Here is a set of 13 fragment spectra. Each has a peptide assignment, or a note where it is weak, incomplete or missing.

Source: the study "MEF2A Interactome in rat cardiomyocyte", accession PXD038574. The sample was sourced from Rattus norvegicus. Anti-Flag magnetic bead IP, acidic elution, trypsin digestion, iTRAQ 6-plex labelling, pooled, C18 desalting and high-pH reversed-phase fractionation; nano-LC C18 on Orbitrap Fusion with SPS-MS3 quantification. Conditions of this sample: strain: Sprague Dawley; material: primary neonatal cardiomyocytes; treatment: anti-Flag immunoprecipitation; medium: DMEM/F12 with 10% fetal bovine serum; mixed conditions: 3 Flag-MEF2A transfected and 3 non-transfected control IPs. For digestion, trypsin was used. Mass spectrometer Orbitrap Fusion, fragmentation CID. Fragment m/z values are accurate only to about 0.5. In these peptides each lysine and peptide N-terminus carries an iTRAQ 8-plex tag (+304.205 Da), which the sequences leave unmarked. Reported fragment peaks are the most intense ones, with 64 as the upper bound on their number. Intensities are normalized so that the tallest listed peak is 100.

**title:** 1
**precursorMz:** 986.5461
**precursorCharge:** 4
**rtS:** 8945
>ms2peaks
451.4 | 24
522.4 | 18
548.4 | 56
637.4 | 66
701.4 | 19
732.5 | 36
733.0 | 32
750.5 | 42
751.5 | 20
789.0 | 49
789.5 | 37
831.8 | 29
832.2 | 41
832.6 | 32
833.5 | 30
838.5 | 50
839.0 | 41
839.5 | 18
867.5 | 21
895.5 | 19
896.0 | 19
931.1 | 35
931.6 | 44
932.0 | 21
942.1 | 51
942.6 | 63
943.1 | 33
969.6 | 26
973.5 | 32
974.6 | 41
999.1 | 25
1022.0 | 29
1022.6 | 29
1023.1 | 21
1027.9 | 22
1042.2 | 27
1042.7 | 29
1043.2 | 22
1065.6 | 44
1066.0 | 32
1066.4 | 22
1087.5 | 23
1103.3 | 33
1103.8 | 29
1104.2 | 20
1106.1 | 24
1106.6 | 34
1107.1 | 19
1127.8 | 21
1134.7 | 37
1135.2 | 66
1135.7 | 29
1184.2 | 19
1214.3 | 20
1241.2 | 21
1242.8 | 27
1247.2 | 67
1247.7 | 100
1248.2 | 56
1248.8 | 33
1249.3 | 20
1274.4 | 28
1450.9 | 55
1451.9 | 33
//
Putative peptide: ELASQPDVDGFLVGGASLKPEFVDIIN(deam)AK [0.90]
Annotated peaks: 1247.2: b19++, 637.4: y3+, 1450.9: y10+, 942.1: y11++, 750.5: y4+, 974.6: b17++, 1134.7: y16++, 732.5: y4-H2O+ or b11++, 931.1: b16++, 1106.6: y15++, 1451.9: y10+ isotope, 1022.0: b18-H2O++, 1042.2: y13++, 451.4: y1+, 1241.2: y18++, 751.5: y4+ isotope, 895.5: b15++, 1184.2: y17++, 522.4: y2+

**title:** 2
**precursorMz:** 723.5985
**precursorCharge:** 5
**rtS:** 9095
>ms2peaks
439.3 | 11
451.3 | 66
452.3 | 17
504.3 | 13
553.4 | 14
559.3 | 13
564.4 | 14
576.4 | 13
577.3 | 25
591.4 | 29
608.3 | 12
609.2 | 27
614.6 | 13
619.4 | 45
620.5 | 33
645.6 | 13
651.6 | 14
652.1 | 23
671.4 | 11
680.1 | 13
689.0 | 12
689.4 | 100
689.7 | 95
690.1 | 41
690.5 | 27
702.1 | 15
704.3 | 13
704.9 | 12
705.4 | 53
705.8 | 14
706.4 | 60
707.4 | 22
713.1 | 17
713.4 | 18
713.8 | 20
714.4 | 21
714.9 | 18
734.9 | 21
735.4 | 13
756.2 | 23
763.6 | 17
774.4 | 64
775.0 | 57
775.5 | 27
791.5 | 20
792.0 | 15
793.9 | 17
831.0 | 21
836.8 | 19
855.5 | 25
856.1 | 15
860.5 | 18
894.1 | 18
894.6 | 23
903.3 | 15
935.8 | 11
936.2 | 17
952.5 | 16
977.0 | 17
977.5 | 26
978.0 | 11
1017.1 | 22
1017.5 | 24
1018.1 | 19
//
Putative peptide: KLDGETTDLQDQIAELQAQVDELK via the M+1 peak [0.65]; or KLDGETTDLQDQ(deam)IAELQAQVDELK [0.05]
The extra dalton could be deamidation or an isotope peak.
Annotated peaks for the first candidate: 451.3: y1+, 774.4: y11++, 831.0: y12++, 791.5: b9++ or y4-NH3+, 452.3: y1+ isotope, 977.0: b12++, 952.5: y14++, 564.4: y2+

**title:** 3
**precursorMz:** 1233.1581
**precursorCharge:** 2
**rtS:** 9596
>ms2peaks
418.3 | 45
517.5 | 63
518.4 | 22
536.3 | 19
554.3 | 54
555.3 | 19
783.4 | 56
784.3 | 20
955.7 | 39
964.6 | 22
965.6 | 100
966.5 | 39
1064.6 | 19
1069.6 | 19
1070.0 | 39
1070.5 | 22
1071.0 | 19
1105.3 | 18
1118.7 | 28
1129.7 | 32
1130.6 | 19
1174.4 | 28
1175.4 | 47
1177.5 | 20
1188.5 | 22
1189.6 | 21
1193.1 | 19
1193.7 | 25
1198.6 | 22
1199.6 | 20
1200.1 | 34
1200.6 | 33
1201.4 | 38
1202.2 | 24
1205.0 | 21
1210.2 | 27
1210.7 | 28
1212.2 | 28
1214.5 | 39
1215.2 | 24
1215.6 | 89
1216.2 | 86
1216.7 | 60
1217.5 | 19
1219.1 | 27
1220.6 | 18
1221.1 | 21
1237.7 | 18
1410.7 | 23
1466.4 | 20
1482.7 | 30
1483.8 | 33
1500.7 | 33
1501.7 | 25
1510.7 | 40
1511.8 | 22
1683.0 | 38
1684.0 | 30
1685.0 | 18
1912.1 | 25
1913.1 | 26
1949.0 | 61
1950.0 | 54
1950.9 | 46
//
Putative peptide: LVPLLDTGDIIIDGGN(deam)SEYR [0.75]
Annotated peaks: 517.5: b2+, 1949.0: y18+, 783.4: y7+, 554.3: y4+, 1950.0: y18+ isotope, 418.3: b1+, 1510.7: y14+, 955.7: b6+, 1683.0: b13+, 1684.0: b13+ isotope, 1210.7: b9-H2O+, 1913.1: b16+ isotope, 1912.1: b16+, 518.4: b2+ isotope, 1511.8: y14+ isotope, 784.3: y7+ isotope, 536.3: y4-H2O+, 555.3: y4+ isotope, 1220.6: y11-NH3+, 1237.7: y11+

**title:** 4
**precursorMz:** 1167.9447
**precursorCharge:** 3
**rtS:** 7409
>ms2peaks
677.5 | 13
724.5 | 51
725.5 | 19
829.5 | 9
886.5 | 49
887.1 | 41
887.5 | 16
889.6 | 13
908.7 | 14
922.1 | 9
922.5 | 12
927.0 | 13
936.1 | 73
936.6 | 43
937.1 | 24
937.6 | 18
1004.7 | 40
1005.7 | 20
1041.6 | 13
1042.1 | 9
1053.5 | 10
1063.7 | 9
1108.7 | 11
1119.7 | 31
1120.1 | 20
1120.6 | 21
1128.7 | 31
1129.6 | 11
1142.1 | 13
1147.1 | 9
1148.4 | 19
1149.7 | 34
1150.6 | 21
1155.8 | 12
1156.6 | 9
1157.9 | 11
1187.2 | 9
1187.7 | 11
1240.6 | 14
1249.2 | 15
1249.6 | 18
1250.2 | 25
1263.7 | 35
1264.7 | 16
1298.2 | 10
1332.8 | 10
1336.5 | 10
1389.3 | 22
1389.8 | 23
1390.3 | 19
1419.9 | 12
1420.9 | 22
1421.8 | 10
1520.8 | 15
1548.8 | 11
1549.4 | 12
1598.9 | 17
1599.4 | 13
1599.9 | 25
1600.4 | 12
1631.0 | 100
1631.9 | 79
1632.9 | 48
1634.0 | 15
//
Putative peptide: TTGIVLDSGDGVTHNVPIYEGYALPHAIMR via the M+1 peak [0.55]; or TTGIVLDSGDGVTHN(deam)VPIYEGYALPHAIMR [0.30]
The extra dalton could be deamidation or an isotope peak.
Annotated peaks for the first candidate: 1631.0: y14+, 1631.9: y14+ isotope, 936.1: b16++, 724.5: y6+, 886.5: b15++, 1004.7: b7+, 1263.7: b10+, 1119.7: y20++, 1128.7: y10+, 1389.3: b24++, 1420.9: y12+, 1005.7: b7+ isotope, 725.5: y6+ isotope, 1264.7: b10+ isotope, 1520.8: b13+, 1249.2: y23++, 908.7: y8+, 677.5: b4+, 889.6: b6+, 927.0: b16-H2O++, 922.5: y16++, 1419.9: b12+, 1129.6: y10+ isotope, 1421.8: y12+ isotope, 1332.8: b23++, 829.5: b14++, 1187.2: b20++, 1063.7: a8+

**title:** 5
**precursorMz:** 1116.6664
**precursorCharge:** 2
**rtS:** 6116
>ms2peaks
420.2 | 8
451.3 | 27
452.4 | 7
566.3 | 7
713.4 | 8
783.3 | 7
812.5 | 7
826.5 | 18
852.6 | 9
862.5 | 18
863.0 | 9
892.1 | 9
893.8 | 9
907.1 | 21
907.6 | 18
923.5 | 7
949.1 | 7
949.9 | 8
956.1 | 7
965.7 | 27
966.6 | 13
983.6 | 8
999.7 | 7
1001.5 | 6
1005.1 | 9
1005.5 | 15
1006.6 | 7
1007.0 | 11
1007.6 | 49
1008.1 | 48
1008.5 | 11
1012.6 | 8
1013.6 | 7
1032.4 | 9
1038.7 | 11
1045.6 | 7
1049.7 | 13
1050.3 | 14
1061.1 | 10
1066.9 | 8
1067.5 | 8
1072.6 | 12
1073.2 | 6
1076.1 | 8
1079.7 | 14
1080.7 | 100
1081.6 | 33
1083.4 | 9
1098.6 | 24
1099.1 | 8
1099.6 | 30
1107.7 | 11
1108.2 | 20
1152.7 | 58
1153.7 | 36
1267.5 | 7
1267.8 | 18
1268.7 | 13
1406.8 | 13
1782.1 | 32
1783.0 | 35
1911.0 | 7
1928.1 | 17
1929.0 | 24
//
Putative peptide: DKLN(deam)NLVLFDK [0.95]
Annotated peaks: 1080.7: b4+, 1152.7: y7+, 1153.7: y7+ isotope, 1783.0: b10+ isotope, 1081.6: b4+ isotope, 1782.1: b10+, 451.3: y1+, 965.7: b3+, 907.1: y10++, 826.5: y4+, 1267.8: y8+, 1406.8: b7+, 1268.7: y8+ isotope, 966.6: b3+ isotope, 1038.7: y6+, 1107.7: precursor-H2O++, 852.6: b2+, 420.2: b1+, 713.4: y3+, 566.3: y2+, 452.4: y1+ isotope

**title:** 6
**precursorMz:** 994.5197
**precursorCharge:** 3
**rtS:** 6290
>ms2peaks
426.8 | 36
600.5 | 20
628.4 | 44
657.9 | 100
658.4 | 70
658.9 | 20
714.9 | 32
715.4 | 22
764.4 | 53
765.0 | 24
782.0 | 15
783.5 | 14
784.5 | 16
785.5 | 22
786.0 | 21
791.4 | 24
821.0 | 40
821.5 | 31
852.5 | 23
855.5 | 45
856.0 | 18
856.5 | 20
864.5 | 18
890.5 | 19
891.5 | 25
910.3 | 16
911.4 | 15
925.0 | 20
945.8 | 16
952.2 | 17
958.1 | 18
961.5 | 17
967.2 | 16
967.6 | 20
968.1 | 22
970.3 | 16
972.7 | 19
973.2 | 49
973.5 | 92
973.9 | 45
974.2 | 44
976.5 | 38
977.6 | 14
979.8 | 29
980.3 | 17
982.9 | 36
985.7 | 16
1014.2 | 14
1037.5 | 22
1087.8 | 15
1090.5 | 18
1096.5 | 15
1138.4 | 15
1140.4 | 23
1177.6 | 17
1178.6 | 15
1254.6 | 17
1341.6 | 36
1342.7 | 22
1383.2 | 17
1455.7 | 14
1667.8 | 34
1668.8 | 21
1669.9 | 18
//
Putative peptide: KDLYAN(deam)NVLSGGTTM(ox)YPGIADR [0.85]
Annotated peaks: 657.9: b6++, 764.4: b8++, 628.4: y6+, 821.0: b9++, 426.8: b2++, 1341.6: y13+, 1667.8: y16+, 714.9: b7++, 791.4: y7+, 1140.4: y10+, 852.5: b2+, 1342.7: y13+ isotope, 1668.8: y16+ isotope, 600.5: b5++, 864.5: b10++, 1177.6: b16++, 1254.6: y12+, 1096.5: b15++

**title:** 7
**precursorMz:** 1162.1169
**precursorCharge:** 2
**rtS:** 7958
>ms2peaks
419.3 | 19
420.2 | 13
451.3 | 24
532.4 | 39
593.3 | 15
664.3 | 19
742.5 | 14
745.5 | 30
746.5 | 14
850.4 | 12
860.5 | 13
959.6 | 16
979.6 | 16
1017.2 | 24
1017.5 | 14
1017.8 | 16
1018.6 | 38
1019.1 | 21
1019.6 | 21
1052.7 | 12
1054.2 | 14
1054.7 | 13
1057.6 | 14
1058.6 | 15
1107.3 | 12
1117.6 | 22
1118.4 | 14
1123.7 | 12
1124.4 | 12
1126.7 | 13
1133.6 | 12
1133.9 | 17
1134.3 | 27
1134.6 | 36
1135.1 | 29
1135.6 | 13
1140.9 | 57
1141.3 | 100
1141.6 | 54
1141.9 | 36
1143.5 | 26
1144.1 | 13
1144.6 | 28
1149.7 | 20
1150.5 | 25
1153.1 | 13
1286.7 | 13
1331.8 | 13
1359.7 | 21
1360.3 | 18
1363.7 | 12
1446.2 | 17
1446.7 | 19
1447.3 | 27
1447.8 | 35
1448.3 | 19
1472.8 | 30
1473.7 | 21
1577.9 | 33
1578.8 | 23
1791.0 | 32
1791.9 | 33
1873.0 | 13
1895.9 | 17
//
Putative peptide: NLPIYSEEIVDMYK via the M+1 peak [0.99]
Annotated peaks: 532.4: b2+, 1791.9: y12+ isotope, 1577.9: b11+, 1791.0: y12+, 745.5: y3+, 451.3: y1+, 1578.8: b11+ isotope, 419.3: b1+, 959.6: y5+, 746.5: y3+ isotope, 742.5: b4+, 860.5: y4+, 1363.7: b9+

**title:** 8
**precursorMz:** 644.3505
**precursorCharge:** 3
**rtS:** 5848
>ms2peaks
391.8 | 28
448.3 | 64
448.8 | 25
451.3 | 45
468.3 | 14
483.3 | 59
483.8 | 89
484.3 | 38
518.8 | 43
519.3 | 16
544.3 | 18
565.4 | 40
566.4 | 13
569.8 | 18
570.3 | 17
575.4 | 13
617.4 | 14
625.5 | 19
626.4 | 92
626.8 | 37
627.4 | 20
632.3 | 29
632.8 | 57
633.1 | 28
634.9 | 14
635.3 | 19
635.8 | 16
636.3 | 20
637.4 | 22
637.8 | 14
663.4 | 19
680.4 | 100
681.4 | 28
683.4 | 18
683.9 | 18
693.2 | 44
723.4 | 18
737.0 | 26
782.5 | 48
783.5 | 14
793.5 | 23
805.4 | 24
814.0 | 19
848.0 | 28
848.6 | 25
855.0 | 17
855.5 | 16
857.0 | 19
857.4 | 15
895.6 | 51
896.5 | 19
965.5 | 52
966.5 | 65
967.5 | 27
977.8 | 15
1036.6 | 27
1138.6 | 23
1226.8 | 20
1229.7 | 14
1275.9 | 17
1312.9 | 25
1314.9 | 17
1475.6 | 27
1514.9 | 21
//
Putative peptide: YSQVLAN(deam)GLDNK [0.95]
Annotated peaks: 680.4: y3+, 626.4: b9++, 966.5: b6+, 448.3: b5++, 483.3: y6++, 965.5: y6+, 895.6: b5+, 782.5: b4+, 451.3: y1+, 518.8: y7++, 565.4: y2+, 681.4: y3+ isotope, 967.5: b6+ isotope, 1036.6: y7+, 1138.6: b8+, 793.5: y4+, 896.5: b5+ isotope, 663.4: y3-NH3+, 569.8: b8++, 723.4: y11-H2O++, 683.9: b10++, 683.4: b3+, 468.3: b1+, 783.5: b4+ isotope, 617.4: b9-H2O++, 566.4: y2+ isotope, 575.4: y8++

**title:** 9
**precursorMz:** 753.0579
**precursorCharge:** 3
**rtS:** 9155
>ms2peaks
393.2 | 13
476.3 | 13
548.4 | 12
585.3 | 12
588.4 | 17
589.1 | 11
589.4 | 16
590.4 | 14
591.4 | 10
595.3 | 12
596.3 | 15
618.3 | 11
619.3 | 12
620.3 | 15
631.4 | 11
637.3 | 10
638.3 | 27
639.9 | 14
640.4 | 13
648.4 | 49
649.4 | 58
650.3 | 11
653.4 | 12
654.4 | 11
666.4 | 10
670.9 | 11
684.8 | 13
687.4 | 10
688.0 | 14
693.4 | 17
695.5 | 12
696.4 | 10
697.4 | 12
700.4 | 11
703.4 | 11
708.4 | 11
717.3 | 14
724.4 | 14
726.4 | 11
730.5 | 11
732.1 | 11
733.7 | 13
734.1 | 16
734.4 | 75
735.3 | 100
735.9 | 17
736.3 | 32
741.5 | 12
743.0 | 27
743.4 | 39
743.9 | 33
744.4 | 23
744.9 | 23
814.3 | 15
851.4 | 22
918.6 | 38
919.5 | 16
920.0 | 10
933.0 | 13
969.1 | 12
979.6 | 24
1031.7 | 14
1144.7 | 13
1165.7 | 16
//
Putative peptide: none found

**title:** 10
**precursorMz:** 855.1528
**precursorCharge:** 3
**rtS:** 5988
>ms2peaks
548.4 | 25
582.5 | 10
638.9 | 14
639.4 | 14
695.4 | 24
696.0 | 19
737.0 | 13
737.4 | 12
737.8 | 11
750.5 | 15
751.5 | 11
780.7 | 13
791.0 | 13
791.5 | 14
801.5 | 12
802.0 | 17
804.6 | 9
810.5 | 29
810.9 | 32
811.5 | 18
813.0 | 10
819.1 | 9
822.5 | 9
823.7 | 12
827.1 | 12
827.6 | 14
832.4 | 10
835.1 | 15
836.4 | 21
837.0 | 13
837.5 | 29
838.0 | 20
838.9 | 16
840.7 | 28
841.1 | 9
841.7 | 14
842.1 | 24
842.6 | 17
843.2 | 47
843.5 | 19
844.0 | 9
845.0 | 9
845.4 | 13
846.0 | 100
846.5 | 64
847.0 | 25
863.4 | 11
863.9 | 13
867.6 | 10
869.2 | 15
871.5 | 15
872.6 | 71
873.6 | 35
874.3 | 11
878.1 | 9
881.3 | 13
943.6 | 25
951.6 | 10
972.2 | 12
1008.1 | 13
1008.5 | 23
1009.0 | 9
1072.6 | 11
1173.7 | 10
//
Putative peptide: not identified

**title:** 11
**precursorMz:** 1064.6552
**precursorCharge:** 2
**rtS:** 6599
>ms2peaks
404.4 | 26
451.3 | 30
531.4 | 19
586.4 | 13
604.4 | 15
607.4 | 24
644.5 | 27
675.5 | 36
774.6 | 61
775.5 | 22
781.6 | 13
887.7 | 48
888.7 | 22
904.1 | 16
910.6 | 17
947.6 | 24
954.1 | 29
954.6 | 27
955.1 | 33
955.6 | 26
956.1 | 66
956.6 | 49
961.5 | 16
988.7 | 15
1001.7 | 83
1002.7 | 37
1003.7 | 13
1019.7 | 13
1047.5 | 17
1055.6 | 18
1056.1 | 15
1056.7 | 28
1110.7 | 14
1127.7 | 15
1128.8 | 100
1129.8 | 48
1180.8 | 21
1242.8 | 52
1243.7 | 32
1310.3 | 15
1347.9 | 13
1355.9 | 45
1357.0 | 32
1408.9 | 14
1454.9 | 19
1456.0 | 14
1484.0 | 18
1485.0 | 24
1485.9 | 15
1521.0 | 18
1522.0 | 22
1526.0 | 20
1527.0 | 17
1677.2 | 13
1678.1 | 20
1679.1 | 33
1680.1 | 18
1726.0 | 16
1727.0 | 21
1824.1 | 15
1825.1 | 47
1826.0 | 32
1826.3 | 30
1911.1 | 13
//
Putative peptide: LLIHQ(deam)SLAGGIIGVK [0.98]
Annotated peaks: 451.3: y1+, 644.5: b3+, 947.6: y7+, 607.4: y3+, 1485.0: y12+, 1522.0: b12+, 1678.1: b14+, 531.4: b2+, 1055.6: precursor-H2O++, 910.6: b5+, 1485.9: y12+ isotope, 1110.7: b7+, 1408.9: b11+, 1347.9: y11+, 781.6: b4+

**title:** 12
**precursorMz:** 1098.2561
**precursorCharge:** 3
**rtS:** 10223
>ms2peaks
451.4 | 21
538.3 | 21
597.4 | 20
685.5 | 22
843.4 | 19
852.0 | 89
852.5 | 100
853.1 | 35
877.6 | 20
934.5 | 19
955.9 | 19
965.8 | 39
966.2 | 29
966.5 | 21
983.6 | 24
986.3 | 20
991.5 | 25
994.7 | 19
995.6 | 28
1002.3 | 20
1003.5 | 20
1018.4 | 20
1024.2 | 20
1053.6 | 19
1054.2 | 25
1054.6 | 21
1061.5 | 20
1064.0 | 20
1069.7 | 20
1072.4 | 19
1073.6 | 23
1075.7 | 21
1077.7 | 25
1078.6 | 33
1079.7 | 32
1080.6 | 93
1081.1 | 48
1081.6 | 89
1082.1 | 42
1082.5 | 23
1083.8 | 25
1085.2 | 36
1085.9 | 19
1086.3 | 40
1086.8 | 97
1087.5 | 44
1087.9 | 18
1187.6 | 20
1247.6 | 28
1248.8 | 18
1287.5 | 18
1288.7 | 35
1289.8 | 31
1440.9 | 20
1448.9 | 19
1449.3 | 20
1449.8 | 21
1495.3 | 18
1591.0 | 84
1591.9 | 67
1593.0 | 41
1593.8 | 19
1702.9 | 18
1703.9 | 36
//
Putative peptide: QFLLAAEAVDDIPFGITSNSDVFSK [0.90]
Annotated peaks: 852.0: y13++, 1591.0: b12+, 1591.9: b12+ isotope, 965.8: y15++, 1288.7: y9+, 1289.8: y9+ isotope, 1247.6: b9+, 1077.7: b7+, 685.5: y3+, 1449.8: a11+, 538.3: y2+, 451.4: y1+, 1187.6: y8+, 1440.9: y11-H2O+, 877.6: b5+, 1053.6: b17++, 1702.9: y13+, 1248.8: b9+ isotope

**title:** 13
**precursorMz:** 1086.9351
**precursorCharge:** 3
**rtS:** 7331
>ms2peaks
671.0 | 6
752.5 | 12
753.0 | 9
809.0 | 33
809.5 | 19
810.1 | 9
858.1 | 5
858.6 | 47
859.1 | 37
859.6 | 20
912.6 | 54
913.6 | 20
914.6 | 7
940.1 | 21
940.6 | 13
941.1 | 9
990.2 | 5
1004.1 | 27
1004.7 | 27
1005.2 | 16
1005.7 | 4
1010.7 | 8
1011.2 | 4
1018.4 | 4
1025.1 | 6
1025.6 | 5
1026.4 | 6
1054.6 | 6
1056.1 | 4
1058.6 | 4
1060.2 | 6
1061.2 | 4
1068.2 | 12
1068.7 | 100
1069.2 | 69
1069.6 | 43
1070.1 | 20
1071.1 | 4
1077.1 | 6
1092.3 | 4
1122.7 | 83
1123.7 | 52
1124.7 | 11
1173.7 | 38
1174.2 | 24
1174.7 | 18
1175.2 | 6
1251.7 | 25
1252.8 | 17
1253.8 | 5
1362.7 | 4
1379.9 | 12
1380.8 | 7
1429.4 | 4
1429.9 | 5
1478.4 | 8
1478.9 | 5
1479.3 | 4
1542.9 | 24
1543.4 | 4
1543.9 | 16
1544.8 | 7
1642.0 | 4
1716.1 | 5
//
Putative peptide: KLAQQYYLVYQEPIPTAQLVQR via the M+1 peak [0.45]; or KLAQQYYLVYQ(deam)EPIPTAQLVQR [0.25]; or KLAQQYYLVYQEPIPTAQ(deam)LVQR [0.05]
Annotated peaks for the first candidate: 1068.7: b12++, 1122.7: y10+, 912.6: y8+, 1123.7: y10+ isotope, 858.6: b9++, 1173.7: b14++, 809.0: b8++, 1004.1: b11++, 1251.7: y11+, 1542.9: y13+, 940.1: b10++, 913.6: y8+ isotope, 1252.8: y11+ isotope, 752.5: b7++, 1379.9: y12+, 1478.4: b20++, 1380.8: y12+ isotope, 671.0: b6++, 1716.1: b9+, 1025.6: y9+, 1642.0: y14+